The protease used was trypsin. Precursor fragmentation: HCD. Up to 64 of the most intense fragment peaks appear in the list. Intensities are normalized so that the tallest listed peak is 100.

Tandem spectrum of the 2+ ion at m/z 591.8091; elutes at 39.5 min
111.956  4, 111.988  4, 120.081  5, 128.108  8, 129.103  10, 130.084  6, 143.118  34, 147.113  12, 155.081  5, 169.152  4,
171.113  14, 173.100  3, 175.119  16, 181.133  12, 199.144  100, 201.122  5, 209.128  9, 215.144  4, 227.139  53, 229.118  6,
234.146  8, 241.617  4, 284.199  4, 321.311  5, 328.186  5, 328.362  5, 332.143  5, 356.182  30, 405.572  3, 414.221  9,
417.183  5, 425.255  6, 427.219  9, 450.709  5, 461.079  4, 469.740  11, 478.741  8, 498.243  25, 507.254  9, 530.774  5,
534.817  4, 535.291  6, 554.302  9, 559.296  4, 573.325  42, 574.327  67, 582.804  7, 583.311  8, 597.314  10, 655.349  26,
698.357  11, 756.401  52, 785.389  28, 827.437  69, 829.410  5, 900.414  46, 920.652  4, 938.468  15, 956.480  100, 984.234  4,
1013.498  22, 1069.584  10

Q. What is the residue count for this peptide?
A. 10 residues long.

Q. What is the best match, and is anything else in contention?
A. (ac)-ALEATTEHIR - 0.99

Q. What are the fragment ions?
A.
175.119	y1
199.144	a2
209.128	b2-H2O
227.139	b2
332.143	internal TTE
356.182	b3
414.221	y7^2+
427.219	b4
469.740	y8-H2O^2+
478.741	y8^2+
535.291	y9^2+
554.302	y4
582.804	parent-H2O^2+
583.311	parent-H2O^2+ isotope
655.349	y5
756.401	y6
827.437	y7
938.468	y8-H2O
956.480	y8

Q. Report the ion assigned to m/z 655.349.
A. m/z: 655.349 | Ion: y5 | Description: the last 5 residues (TEHIR), charge 1+

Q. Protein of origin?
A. Talin-1 (TLN1, Q9Y490), residues 2145 to 2154.

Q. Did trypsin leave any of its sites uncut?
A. No site was missed.